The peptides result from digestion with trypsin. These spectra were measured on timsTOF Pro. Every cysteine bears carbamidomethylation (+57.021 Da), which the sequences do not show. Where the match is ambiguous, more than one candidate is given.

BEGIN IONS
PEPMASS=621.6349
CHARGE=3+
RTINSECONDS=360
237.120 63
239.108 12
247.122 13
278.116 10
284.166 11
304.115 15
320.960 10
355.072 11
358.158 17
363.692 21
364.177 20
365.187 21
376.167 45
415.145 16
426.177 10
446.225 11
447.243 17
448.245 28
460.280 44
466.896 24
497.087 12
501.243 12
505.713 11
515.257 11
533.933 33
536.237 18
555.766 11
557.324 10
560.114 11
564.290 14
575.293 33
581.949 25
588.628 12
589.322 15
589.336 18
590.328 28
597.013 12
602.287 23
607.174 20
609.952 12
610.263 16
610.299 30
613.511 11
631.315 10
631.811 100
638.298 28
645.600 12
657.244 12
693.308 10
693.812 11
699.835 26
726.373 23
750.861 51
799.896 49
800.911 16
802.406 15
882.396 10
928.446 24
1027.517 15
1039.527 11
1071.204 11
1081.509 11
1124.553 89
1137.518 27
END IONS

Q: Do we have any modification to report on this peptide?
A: No modification to report.

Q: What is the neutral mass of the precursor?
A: Using (m/z − 1.00728) × 3, the mass is 1861.883 Da.

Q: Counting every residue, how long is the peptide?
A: 16 amino acid residues.

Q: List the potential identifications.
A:
  TYVTHHPVSDHEATLR: very strong

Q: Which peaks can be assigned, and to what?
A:
| m/z | ion |
|---|---|
| 460.28 | y4+ |
| 589.34 | y5+ +E |
| 726.37 | y6+ +H |
| 363.69 | y6++ |
| 928.45 | y8+ +SD |
| 1027.52 | y9+ +V |
| 1124.55 | y10+ +P |
| 631.32 | y11++ +H |
| 699.84 | y12++ +H |
| 799.90 | y14++ +VT |
| 364.18 | b3+ +TYV |
| 602.29 | b5+ +TH |
| 1137.52 | b10+ |
| 693.31 | b12-H2O++ |
| 237.12 | a2+ |
| 358.16 | internal THH-H2O |
| 376.17 | internal THH |
| 501.24 | internal YVTH |
| 536.24 | internal PVSDH |
| 693.81 | b12-H2O++ isotope |

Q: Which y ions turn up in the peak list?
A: y4, y5, y6, y8, y9, y10, y11, y12 and y14.

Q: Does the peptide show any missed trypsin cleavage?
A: No site was missed.